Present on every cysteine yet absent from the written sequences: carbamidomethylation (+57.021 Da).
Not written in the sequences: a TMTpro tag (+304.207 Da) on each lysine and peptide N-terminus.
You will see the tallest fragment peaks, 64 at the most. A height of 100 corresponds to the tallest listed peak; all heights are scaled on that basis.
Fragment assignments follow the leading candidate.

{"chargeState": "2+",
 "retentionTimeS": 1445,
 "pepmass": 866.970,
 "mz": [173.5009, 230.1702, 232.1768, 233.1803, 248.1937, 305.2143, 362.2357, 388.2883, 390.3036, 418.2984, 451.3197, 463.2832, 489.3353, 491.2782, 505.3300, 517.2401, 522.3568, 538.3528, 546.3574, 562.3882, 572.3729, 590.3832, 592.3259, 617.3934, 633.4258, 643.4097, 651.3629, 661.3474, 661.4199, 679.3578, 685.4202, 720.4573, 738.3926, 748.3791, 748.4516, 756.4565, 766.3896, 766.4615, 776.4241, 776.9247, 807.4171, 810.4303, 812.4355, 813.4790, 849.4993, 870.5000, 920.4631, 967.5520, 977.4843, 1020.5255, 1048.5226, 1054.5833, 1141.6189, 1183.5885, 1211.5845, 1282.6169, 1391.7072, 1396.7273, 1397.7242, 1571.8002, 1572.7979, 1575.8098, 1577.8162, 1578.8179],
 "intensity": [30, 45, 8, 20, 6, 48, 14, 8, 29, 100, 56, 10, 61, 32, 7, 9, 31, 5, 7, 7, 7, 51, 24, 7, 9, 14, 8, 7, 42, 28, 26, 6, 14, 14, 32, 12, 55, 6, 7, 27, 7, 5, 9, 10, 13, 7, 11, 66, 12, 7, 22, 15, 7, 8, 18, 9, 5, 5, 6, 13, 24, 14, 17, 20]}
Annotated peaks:
* 305.21 = intact tag
* 362.24 = b1
* 451.32 = y1
* 463.28 = a2
* 491.28 = b2
* 505.33 = y2-NH3
* 517.24 = PGGAYA internal
* 522.36 = y2
* 592.33 = b3
* 651.36 = a4
* 661.35 = b4-H2O
* 679.36 = b4
* 685.42 = y3
* 738.39 = a5
* 748.38 = b5-H2O
* 756.46 = y4
* 766.39 = b5
* 813.48 = y5
* 870.50 = y6
* 920.46 = b7
* 967.55 = y7
* 977.48 = b8
* 1020.53 = a9
* 1048.52 = b9
* 1054.58 = y8
* 1141.62 = y9
* 1183.59 = a10
* 1211.58 = b10
* 1282.62 = b11
Proposed peptide: GETSSPGGAYAK, probability 99%
Modifications: only the fixed ones; Formula: C63[13C]14H123N15[15N]4O25; Theoretical neutral mass: 1731.9289 Da; Explained intensity: 46%; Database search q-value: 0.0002; Order not fixed by the main ion series: none

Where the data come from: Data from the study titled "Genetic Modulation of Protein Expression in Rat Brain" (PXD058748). Source species: Rattus norvegicus. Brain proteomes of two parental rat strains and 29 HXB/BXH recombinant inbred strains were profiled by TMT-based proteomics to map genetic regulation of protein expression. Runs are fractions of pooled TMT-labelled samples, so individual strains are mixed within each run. Experimental condition: material: whole brain. The protease here was trypsin. Run on Orbitrap Fusion, fragmented with HCD.